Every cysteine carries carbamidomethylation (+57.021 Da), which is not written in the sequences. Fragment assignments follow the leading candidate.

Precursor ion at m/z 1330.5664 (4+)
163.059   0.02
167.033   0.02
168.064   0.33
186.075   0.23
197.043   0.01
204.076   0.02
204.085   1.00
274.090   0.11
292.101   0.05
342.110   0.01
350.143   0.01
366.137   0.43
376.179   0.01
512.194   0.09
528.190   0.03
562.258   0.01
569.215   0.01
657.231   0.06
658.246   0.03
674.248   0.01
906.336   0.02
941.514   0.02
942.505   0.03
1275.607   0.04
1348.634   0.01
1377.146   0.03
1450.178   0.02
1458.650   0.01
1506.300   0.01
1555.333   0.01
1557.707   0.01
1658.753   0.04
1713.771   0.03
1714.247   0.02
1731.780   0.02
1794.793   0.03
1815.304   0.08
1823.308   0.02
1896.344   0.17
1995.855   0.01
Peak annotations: -
Peptide: not identified

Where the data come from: Digestion was done with trypsin. The experiment used HCD for fragmentation.